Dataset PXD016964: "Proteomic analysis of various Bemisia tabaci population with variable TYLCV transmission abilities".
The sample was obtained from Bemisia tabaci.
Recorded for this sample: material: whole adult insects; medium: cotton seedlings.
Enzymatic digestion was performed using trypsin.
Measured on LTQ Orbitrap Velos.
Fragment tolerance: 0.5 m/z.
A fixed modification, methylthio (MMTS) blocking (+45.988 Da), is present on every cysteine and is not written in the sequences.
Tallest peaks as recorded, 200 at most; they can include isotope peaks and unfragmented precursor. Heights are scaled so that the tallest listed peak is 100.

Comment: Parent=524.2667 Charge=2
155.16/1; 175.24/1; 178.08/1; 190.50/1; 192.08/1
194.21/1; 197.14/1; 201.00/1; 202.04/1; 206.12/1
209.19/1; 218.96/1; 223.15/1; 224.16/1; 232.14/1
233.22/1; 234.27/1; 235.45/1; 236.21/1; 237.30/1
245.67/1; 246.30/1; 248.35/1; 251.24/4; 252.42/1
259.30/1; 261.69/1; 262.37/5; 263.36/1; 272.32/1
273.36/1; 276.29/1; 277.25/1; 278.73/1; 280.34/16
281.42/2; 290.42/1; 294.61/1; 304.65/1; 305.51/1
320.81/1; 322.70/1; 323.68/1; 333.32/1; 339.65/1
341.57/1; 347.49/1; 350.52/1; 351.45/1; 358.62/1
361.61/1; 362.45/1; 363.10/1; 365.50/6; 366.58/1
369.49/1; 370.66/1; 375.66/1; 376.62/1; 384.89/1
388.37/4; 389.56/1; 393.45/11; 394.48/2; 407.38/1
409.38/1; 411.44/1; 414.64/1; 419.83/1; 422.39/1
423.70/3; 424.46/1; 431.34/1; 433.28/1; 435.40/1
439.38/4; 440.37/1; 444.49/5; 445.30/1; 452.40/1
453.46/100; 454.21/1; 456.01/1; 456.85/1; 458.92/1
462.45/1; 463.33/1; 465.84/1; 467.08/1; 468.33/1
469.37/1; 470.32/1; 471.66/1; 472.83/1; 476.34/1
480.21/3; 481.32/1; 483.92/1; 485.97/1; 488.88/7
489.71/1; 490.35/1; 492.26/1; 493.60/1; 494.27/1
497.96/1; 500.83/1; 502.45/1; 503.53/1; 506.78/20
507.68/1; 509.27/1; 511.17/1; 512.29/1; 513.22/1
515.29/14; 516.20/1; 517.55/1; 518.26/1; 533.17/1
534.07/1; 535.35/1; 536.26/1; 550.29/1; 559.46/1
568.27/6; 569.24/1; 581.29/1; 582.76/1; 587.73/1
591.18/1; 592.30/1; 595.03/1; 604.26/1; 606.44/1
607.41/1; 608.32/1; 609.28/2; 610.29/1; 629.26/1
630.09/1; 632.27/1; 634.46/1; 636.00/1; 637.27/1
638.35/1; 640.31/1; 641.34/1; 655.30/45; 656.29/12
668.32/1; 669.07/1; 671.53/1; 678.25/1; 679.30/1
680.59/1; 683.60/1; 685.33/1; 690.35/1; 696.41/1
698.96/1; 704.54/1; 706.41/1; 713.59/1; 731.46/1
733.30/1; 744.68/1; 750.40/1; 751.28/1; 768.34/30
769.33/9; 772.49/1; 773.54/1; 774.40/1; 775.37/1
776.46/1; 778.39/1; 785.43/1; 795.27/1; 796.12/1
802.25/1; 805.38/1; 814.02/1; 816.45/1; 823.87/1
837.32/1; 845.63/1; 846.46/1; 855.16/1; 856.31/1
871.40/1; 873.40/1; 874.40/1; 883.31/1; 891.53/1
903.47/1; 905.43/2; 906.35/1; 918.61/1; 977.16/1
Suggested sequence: AAHLSEYTR
How sure: 0.99
Modified residues: none | Share of listed intensity explained: 65% | Bonds covered: 6 of 8 | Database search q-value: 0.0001 | From protein: Cuticle protein (BEMITA_LOCUS7660, A0A9P0F4L8) | Residues: 296-304
Matched peaks: y3+ 439.38, y3+ isotope 440.37, y7++ 453.46, b5+ 480.21, b5+ isotope 481.32, y8++ 488.88, precursor-H2O++ 515.29, y4+ 568.27, y4+ isotope 569.24, b6+ 609.28, b6+ isotope 610.29, y5+ 655.30, y5+ isotope 656.29, y6+ 768.34, y6+ isotope 769.33